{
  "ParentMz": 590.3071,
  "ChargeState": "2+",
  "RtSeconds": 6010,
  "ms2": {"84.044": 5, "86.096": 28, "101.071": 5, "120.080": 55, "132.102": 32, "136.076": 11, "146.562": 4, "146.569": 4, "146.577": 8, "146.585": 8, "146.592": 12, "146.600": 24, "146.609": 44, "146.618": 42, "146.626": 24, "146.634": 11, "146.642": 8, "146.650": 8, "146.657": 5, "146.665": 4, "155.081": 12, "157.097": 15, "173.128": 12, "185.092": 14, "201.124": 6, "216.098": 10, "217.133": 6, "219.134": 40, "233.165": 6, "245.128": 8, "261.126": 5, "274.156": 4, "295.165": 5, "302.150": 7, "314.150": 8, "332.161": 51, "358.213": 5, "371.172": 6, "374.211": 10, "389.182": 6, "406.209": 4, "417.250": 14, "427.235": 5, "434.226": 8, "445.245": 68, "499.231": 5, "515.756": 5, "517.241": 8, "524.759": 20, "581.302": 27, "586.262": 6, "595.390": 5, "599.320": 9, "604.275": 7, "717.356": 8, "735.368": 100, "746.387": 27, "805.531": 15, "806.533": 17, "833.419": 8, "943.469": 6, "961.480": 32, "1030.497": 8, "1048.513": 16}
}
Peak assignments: imm Q-NH3 (84.044), imm L/I (86.096), imm Q (101.071), imm F (120.080), y(1) (132.102), int. PG (155.081), a(2) (157.097), b(2) (185.092), y(2)-H2O (201.124), int. SQ (216.098), int. PF-CO (217.133), y(2) (219.134), int. PF (245.128), int. PGF (302.150), b(3)-H2O (314.150), b(3) (332.161), int. PFL (358.213), int. PGFS (389.182), a(4) (417.250), b(4)-H2O (427.235), y(4) (434.226), b(4) (445.245), int. PGFSQ (517.241), b(6) (599.320), int. PGFSQS (604.275), y(7)-H2O (717.356), y(7) (735.368), b(7) (746.387), b(8) (833.419), b(9)-H2O (943.469), b(9) (961.480), b(10)-H2O (1030.497), b(10) (1048.513)
Sequence: SPFLPGFSQSL - secure, 99%
Modified residues: none; Monoisotopic mass: 1178.5972 Da; Matched intensity: 63%; Source protein: DNA damage-inducible transcript 4 protein (DDIT4, Q9NX09); Location: 198-208; Observed mass: 1178.600 Da; Order not fixed by the main ion series: S1-P2, P5-G6

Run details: Sample source (organism): Homo sapiens. Was there a digestion step? No, the peptides were measured without protease treatment. Spectra from Orbitrap Fusion, fragmentation method HCD.